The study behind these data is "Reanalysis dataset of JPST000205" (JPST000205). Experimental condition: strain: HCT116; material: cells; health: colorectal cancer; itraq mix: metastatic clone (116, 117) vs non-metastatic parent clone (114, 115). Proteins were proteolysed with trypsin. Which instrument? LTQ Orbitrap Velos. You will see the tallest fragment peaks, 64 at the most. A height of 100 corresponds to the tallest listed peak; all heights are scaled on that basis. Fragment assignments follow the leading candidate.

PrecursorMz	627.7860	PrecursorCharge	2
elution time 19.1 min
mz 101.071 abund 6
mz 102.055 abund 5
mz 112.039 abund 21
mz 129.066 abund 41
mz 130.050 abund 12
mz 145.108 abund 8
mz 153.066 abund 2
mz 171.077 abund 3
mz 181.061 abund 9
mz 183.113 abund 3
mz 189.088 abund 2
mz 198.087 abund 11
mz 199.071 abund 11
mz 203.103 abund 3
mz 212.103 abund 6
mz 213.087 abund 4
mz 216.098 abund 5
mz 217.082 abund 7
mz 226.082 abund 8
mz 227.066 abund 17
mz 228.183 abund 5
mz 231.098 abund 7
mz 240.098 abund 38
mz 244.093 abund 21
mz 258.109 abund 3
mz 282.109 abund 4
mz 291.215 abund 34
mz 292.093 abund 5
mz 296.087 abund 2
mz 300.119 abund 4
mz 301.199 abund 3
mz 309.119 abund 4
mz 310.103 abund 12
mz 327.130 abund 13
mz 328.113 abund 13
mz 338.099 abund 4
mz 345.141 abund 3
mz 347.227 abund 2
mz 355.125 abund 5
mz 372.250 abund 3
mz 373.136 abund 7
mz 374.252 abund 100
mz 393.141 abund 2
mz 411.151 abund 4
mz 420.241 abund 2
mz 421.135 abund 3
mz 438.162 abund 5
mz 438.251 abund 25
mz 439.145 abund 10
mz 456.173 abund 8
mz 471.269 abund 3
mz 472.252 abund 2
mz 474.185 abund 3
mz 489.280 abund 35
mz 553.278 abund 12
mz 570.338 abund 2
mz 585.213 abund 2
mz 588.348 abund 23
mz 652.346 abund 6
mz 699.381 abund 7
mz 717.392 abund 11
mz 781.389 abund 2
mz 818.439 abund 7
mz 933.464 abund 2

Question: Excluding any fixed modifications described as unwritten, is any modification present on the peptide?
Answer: Yes, acetylation on the N-terminus, oxidation on M8 and an iTRAQ 4-plex tag on K9.

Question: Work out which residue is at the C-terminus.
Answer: Lysine, symbol K.

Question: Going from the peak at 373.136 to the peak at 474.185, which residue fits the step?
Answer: A residue mass of 101.048, that of threonine (T), matches the observed gap of 101.049.

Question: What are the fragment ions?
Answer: y(2)-CH4SO = 374.252, b(2)-H2O = 240.098, y(3)-CH4SO = 489.280, y(1) = 291.215, y(2) = 438.251, y(4)-CH4SO = 588.348, y(3) = 553.278, b(1) = 130.050, y(5)-CH4SO = 717.392, tag ion = 145.108, b(4)-H2O = 456.173, y(6)-CH4SO = 818.439, b(3) = 373.136, imm. Q = 101.071, y(4) = 652.346, a(1) = 102.055, b(3)-H2O = 355.125, b(4) = 474.185, b(2) = 258.109, a(3) = 345.141, y(7)-CH4SO = 933.464, y(2)-H2O = 420.241, b(5)-H2O = 585.213, y(5) = 781.389

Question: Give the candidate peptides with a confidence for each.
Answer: [+42.0106]-SQDTEVDM[+15.9949]K[+144.1021], probability 0.99

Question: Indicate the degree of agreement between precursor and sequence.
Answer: The error is +0.6 ppm relative to the theoretical m/z of 627.7856.

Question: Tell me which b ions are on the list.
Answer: b1, b2, b3 and b4.

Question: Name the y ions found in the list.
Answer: y1, y2, y3, y4 and y5.

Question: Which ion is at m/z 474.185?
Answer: m/z 474.185, ion b(4), the first 4 residues (SQDT), charge 1+.